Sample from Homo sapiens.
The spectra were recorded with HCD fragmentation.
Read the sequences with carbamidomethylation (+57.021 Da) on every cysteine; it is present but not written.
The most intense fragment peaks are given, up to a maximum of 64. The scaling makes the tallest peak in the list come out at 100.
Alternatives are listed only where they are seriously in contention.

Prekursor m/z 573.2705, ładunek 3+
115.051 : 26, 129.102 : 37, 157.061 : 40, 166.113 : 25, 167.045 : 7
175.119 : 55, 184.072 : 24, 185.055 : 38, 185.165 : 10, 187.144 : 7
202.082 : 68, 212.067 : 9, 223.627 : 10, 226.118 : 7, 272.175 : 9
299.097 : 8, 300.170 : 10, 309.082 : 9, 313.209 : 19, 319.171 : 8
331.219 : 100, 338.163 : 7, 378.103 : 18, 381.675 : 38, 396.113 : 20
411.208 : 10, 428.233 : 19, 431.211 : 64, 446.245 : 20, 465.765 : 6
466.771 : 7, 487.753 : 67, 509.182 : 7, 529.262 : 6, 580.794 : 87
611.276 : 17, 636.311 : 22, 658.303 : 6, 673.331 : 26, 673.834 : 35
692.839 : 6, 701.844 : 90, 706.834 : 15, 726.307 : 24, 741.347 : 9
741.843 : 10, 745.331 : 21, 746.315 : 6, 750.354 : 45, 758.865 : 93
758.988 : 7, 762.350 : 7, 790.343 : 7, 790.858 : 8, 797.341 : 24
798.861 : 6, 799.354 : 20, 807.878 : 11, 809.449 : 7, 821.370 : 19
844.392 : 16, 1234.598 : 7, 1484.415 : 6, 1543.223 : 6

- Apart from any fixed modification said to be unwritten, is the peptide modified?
  No modifications to list.

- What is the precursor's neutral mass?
  First m/z − 1.00728, then × 3: 1716.790 Da.

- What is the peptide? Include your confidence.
  - SNNGGQWLVSGGDDRR | 0.99

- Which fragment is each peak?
  175.119 [y1 +R], 331.219 [y2 +R], 166.113 [y2++], 446.245 [y3 +D], 223.627 [y3++], 338.163 [y6++ +GGD], 762.350 [y7 +S], 381.675 [y7++], 431.211 [y8++ +V], 487.753 [y9++ +L], 580.794 [y10++ +W], 673.331 [y12++ +GQ], 701.844 [y13++ +G], 758.865 [y14++ +N], 202.082 [b2 +SN], 313.209 [y2-H2O], 428.233 [y3-H2O], 844.392 [y8-NH3], 636.311 [y11-NH3++], 692.839 [y13-H2O++], 750.354 [y14-NH3++], 184.072 [b2-H2O], 185.055 [b2-NH3], 299.097 [b3-NH3], 115.051 [internal GG], 272.175 [internal WL-CO], 300.170 [internal WL], 673.834 [y12++ iso1]

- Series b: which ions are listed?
  b2.

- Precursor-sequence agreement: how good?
  That is an error of -1.8 ppm, since the calculated m/z is 573.2715.

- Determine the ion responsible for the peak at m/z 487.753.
  m/z 487.753 is due to y9++, that is, the last 9 residues (LVSGGDDRR), charge 2+.

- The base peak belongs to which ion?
  What appears at m/z 331.219 is y2, namely the last 2 residues (RR), charge 1+.